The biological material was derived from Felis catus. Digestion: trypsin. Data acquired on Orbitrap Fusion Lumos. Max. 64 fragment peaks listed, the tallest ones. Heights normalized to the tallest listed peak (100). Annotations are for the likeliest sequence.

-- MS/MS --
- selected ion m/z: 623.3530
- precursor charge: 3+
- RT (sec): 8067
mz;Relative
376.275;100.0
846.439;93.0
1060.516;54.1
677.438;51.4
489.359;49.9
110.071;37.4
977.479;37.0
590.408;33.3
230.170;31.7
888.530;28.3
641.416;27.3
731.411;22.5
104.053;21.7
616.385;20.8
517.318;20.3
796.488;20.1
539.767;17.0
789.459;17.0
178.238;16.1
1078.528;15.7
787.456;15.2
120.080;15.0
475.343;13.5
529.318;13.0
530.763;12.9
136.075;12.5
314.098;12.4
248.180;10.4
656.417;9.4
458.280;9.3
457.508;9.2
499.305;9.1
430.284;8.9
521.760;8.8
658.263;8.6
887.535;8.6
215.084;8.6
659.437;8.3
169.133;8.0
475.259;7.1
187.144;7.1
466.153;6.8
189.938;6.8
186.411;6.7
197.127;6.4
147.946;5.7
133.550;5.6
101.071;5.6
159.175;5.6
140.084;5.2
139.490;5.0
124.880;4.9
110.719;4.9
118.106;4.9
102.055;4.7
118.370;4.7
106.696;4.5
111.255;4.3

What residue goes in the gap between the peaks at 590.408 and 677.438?
The difference is 87.030, which corresponds to serine (S), residue mass 87.032.

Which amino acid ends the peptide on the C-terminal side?
It is lysine (K).

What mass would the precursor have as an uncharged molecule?
(m/z − 1.00728) × 3 = 1867.037 Da.

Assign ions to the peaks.
376.275 = y1 +K[+229.1629]; 489.359 = y2 +L; 590.408 = y3 +T; 677.438 = y4 +S; 430.284 = b2 +[+229.1629]-SL; 517.318 = b3 +S; 616.385 = b4 +V; 731.411 = b5 +D; 846.439 = b6 +D; 977.479 = b7 +M; 1078.528 = b8 +T; 499.305 = b3-18; 1060.516 = b8-18; 104.053 = imm M; 230.170 = cleaved tag

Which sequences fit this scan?
[+229.1629]-SLSVDDMTLSTLK[+229.1629]
Chance of being right: 99%
Close rivals: none found

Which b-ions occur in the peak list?
b2, b3, b4, b5, b6, b7 and b8.

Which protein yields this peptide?
Dihydropyrimidine dehydrogenase [NADP(+)] (DPYD, A0ABI7YEE6), residues 260 to 272.